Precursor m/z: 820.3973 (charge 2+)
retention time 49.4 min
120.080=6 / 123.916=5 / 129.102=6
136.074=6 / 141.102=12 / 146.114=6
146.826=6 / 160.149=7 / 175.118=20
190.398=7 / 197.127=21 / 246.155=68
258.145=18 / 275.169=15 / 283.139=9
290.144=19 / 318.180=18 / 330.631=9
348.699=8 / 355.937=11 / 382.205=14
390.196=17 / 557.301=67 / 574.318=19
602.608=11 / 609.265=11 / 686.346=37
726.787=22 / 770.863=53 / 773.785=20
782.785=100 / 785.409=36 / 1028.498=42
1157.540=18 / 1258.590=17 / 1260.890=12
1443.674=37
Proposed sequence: VPANTENEVEPVDAR
Certainty: high
Elemental formula: C68H110N20O27 | Monoisotopic mass: 1638.7849 Da | Matched intensity: 54% | Cleavages seen: 10 of 14 | Protein's organism: Homo sapiens
Peak assignments:
120.080=6 [none] / 123.916=5 [none] / 129.102=6 [none]
136.074=6 [none] / 141.102=12 [none] / 146.114=6 [none]
146.826=6 [none] / 160.149=7 [none] / 175.118=20 [y1]
190.398=7 [none] / 197.127=21 [b2] / 246.155=68 [y2]
258.145=18 [none] / 275.169=15 [none] / 283.139=9 [int(PAN)]
290.144=19 [none] / 318.180=18 [none] / 330.631=9 [none]
348.699=8 [none] / 355.937=11 [none] / 382.205=14 [b4]
390.196=17 [none] / 557.301=67 [y5] / 574.318=19 [none]
602.608=11 [none] / 609.265=11 [none] / 686.346=37 [y6]
726.787=22 [none] / 770.863=53 [y14(2+)] / 773.785=20 [none]
782.785=100 [none] / 785.409=36 [y7] / 1028.498=42 [y9]
1157.540=18 [y10] / 1258.590=17 [y11] / 1260.890=12 [none]
1443.674=37 [y13]

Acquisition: The sample comes from Homo sapiens. The study compares the secreted proteins (secretome) of parental MDA-MB-231 breast cancer cells and a bone-tropic subclone (1833). Both were grown under normoxia or hypoxia for 24 h. Conditioned media were analysed by label-free proteomics (two repeats) and by SILAC with standard and reverse labelling (two repeats). Experimental condition: material: conditioned medium (secretome); treatment: normoxia (21% oxygen); time: 24 h; medium: serum-free DMEM; method: SILAC (heavy R10/K8 and light R0/K0, mixed 1:1); silac mix: bone tropic heavy, parental light. The data were collected using HCD fragmentation.